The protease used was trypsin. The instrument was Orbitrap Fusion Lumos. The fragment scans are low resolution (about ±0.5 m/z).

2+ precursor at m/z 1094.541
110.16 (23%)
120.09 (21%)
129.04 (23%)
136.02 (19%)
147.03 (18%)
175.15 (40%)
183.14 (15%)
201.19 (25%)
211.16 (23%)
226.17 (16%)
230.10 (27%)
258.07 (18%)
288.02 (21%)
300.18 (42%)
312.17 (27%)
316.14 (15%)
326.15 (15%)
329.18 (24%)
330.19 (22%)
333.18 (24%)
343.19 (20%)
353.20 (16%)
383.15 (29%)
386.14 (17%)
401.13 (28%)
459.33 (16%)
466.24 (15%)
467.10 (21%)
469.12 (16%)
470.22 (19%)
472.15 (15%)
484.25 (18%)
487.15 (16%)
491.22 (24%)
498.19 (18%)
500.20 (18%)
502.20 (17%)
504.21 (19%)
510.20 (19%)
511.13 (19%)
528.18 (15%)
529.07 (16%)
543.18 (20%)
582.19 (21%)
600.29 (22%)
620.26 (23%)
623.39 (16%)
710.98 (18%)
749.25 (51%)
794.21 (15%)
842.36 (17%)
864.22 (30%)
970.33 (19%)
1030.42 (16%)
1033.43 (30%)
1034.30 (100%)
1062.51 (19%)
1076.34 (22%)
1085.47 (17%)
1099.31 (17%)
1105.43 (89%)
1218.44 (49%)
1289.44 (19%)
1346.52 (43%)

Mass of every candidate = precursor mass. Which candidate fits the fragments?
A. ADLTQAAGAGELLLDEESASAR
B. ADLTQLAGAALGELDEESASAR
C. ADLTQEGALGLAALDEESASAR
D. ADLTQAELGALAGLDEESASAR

D.

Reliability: firm, 99%
Explained peaks:
175.15  y(1)
300.18  b(3)
316.14  y(3)-NH3
333.18  y(3)
383.15  b(4)-H2O
386.14  y(4)-H2O
401.13  b(4)
491.22  y(5)
511.13  b(5)-H2O
529.07  b(5)
582.19  b(6)-H2O
600.29  b(6)
620.26  y(6)
749.25  y(7)
842.36  b(8)
864.22  y(8)
970.33  b(10)
1034.30  y(10)
1085.47  prec-H2O^2
1105.43  y(11)
1218.44  y(12)
1289.44  y(13)
1346.52  y(14)